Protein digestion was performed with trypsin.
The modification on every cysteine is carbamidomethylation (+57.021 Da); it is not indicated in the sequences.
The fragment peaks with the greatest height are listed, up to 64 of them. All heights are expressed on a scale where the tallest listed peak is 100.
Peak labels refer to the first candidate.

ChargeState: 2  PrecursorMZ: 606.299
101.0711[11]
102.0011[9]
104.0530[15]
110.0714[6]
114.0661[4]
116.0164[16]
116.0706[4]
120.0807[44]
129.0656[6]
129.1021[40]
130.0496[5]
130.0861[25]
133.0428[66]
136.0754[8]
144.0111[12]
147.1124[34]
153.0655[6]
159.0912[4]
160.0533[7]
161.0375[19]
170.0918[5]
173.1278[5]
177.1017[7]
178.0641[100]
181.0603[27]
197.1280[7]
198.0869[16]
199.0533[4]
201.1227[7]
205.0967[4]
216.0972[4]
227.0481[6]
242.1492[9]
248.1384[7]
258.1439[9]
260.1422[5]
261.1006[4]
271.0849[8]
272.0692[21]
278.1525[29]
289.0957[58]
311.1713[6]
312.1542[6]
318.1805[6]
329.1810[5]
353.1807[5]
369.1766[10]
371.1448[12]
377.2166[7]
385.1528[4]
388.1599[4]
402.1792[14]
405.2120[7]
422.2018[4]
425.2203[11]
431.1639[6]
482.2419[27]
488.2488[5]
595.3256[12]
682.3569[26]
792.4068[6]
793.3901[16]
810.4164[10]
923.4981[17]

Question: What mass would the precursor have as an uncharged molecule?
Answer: 1210.583 Da [(m/z − 1.00728) × 2].

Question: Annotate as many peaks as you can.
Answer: 147.1124 -> y1+, 278.1525 -> y2+, 425.2203 -> y3+, 482.2419 -> y4+, 595.3256 -> y5+, 682.3569 -> y6+, 810.4164 -> y7+, 923.4981 -> y8+, 289.0957 -> b2+, 402.1792 -> b3+, 129.1021 -> y1-H2O+, 130.0861 -> y1-NH3+, 260.1422 -> y2-H2O+, 792.4068 -> y7-H2O+, 793.3901 -> y7-NH3+, 271.0849 -> b2-H2O+, 272.0692 -> b2-NH3+, 385.1528 -> b3-NH3+, 133.0428 -> a1+, 261.1006 -> a2+, 173.1278 -> internal-SL-CO, 177.1017 -> internal-GF-CO, 198.0869 -> internal-QS-H2O, 201.1227 -> internal-SL, 205.0967 -> internal-GF, 216.0972 -> internal-QS, 242.1492 -> internal-QL, 258.1439 -> internal-SLG, 311.1713 -> internal-LQS-H2O, 318.1805 -> internal-LGF, 329.1810 -> internal-LQS, 405.2120 -> internal-SLGF, 101.0711 -> Q immonium, 104.0530 -> M immonium, 120.0807 -> F immonium

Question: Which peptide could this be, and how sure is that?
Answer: CQLQSLGFMK (99%)

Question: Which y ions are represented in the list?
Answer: y1, y2, y3, y4, y5, y6, y7 and y8.